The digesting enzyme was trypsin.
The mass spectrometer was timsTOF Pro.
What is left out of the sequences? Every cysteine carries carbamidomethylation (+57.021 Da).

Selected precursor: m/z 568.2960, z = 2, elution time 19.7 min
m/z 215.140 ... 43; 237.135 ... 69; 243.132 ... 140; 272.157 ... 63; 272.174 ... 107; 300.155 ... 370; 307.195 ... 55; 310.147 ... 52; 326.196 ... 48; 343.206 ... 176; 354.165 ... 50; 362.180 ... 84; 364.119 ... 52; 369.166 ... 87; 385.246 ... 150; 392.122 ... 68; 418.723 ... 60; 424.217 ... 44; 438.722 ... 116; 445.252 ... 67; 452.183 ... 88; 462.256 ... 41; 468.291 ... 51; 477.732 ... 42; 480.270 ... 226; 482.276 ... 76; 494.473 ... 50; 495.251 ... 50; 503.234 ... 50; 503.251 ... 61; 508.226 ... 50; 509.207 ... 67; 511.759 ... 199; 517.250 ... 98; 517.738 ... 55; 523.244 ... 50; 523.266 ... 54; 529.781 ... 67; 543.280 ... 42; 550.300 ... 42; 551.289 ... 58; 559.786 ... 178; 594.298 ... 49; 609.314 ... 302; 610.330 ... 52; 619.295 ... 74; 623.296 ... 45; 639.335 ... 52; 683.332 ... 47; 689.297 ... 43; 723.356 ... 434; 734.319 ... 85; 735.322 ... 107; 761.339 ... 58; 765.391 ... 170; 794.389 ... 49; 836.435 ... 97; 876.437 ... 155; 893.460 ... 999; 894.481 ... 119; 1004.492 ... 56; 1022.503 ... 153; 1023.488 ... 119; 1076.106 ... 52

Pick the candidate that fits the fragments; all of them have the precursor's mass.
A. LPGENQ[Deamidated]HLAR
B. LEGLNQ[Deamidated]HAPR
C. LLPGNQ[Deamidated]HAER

B - LEGLNQ[Deamidated]HAPR.

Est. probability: 0.98
Identified fragments: 272.17 (y2), 343.21 (y3), 480.27 (y4), 609.31 (y5), 723.36 (y6), 362.18 (y6++), 836.44 (y7), 418.72 (y7++), 893.46 (y8), 1022.50 (y9), 511.76 (y9++), 243.13 (b2), 300.16 (b3), 462.26 (y4-H2O), 876.44 (y8-NH3), 438.72 (y8-NH3++), 1004.49 (y9-H2O), 503.23 (y9-NH3++), 215.14 (a2), 272.16 (a3), 559.79 (parent-NH3++)